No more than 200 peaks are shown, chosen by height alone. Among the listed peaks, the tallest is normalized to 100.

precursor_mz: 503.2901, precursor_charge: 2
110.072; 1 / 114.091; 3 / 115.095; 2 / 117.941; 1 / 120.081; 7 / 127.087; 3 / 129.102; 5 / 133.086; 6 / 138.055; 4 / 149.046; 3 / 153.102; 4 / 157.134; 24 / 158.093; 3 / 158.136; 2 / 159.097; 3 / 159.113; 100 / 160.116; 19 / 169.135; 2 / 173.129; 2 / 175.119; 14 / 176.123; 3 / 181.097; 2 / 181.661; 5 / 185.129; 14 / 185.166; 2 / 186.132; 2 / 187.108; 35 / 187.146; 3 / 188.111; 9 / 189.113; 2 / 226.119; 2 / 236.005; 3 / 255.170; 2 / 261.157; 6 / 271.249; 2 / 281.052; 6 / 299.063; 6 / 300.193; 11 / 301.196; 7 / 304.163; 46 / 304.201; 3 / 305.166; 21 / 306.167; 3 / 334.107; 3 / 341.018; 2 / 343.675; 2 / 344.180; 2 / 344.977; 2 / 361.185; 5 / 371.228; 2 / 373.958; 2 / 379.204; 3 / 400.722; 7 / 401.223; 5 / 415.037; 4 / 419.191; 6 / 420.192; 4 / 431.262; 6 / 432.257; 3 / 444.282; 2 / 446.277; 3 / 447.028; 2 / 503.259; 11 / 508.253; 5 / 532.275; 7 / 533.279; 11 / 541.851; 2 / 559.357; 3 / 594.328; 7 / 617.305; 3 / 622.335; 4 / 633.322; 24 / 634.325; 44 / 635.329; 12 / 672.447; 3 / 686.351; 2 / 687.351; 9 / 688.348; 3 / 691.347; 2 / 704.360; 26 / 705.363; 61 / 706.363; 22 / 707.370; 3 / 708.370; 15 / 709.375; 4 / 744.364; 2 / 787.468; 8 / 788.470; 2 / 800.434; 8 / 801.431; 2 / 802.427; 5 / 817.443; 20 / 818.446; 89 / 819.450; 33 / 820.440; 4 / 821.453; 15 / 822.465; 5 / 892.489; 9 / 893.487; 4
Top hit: LAINYGLNK
ID confidence: 90%
Modifications: none
Elemental formula: C46H76N12O13
Precursor error: +0.2 ppm
Bond coverage: 6 of 8
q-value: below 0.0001
Protein match: 3-hydroxyacyl-thioester dehydratase Z (htdZ, P9WNP3)
Observed mass: 1004.566 Da
Annotation: {"261.157": "y2 +NK", "431.262": "y4 +GL", "594.328": "y5 +Y", "708.370": "y6 +N", "821.453": "y7 +I", "892.489": "y8 +A", "185.129": "b2 +LA", "129.102": "y1-H2O", "691.347": "y6-NH3", "157.134": "a2", "158.136": "a2 M+1", "186.132": "b2 M+1", "709.375": "y6 M+1", "893.487": "y8 M+1"}
Probably mixed in: SVLATLDER, charge 2, m/z 502.27; its peaks: y1 175.119, b2 187.108, b3 300.193, y2 304.163, b4 371.228, y3 419.191, y4 532.275, y5 633.322, y6 704.360, y7 817.443

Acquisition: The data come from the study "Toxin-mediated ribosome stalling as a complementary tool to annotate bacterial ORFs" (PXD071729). Organism(s): Mycobacterium tuberculosis H37Rv. Cleavage enzyme: trypsin. Instrument used: Orbitrap Eclipse.